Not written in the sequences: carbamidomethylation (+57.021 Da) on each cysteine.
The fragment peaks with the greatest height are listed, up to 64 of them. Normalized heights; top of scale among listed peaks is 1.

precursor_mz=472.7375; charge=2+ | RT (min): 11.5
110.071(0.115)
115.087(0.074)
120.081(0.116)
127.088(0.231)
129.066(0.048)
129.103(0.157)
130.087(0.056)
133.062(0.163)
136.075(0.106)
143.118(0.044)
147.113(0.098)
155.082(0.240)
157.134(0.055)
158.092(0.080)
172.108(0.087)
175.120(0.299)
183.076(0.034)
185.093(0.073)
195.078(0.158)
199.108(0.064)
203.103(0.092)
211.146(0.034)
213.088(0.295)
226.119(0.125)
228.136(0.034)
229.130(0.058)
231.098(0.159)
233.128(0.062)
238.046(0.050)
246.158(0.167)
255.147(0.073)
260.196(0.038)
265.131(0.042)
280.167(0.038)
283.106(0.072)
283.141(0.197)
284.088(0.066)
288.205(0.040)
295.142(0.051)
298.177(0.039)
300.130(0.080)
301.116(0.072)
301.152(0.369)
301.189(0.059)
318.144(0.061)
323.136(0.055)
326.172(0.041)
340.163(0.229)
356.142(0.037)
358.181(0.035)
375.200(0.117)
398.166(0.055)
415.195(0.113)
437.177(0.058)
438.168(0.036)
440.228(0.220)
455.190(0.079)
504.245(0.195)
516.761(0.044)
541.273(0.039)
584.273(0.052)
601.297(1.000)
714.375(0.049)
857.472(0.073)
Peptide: ETIPEEAR
Reliability: 0.99
Alternatives: n/a
Modified residues: none; Formula: C39H65N11O16; Calculated monoisotopic mass: 943.4611 Da; Precursor error: -0.7 ppm; Explained intensity: 42%; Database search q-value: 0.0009; Observed mass: 943.460 Da
Ion assignments:
y1-NH3 158.09
y1 175.12
a2 203.10
int IP 211.15
b2-H2O 213.09
y2-NH3 229.13
b2 231.10
y2 246.16
y5++ 301.15
b3-H2O 326.17
y3 375.20
y4 504.25
y5-NH3 584.27
y5 601.30
y6 714.38

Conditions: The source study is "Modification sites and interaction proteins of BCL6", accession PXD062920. The material is from Homo sapiens. BCL6 immunoprecipitation, gel band excision, in-gel trypsin digestion; LC-MS/MS on Orbitrap Fusion Lumos. The protease here was trypsin. Instrument: Orbitrap Fusion Lumos, HCD.